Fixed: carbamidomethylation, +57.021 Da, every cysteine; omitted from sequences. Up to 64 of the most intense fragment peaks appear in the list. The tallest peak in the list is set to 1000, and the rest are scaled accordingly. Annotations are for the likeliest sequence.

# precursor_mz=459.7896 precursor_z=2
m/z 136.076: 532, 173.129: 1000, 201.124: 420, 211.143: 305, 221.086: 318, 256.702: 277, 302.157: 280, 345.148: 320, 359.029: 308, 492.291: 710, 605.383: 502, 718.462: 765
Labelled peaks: 173.13 is a2; 718.46 is y6; 492.29 is y4; 605.38 is y5; 201.12 is b2
Ranked matches:
- SIILGIFR (confidence 85%)
Modified residues: none
Calculated mass: 917.5698 Da
Precursor mass error: -5.6 ppm
Intensity explained: 59%
Bonds covered: 3 of 7
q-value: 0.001
Neutral mass: 917.565 Da

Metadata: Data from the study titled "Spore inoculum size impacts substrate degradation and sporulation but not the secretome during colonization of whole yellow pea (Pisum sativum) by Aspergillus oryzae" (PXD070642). The study's record names Lathyrus oleraceus and Aspergillus oryzae RIB40. Experimental condition: material: aqueous extract of colonized pea; time: 7 days; medium: whole yellow pea (solid-state fermentation). The protease used was trypsin. Source instrument: Orbitrap Exploris 480.